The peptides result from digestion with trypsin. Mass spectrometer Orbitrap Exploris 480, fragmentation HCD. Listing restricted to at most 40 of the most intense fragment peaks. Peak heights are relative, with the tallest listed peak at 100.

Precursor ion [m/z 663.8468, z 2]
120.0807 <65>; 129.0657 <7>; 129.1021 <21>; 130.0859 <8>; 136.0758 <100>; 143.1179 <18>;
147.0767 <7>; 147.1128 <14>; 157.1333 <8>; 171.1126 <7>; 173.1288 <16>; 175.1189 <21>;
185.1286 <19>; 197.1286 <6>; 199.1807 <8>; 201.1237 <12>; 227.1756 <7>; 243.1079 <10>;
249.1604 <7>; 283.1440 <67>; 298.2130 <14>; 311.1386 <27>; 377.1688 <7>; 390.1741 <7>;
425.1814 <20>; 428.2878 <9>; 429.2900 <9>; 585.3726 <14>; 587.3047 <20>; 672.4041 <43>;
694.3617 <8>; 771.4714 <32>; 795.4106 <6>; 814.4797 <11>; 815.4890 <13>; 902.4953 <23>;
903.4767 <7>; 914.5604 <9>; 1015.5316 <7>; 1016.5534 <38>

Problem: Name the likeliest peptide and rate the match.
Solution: {"YFNMVSPSLIR": 0.99}

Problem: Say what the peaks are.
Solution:
ion	m/z
F immonium	120.0807
Y immonium	136.0758
internal SL-CO	173.1288
y1	175.1189
internal LI-CO	199.1807
internal SL	201.1237
internal LI	227.1756
a2	283.1440
b2	311.1386
b3	425.1814
y5	585.3726
y6	672.4041
y7	771.4714
y9	1016.5534

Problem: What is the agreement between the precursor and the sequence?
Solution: Against the calculated m/z of 663.8474, the error is -0.9 ppm.

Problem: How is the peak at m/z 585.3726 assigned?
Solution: The peak at m/z 585.3726 comes from y5, that is, the last 5 residues (PSLIR), charge 1+.

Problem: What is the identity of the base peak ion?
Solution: m/z 136.0758 is labelled Y immonium, which refers to the immonium ion of tyrosine.

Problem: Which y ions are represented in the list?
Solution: y1, y5, y6, y7 and y9.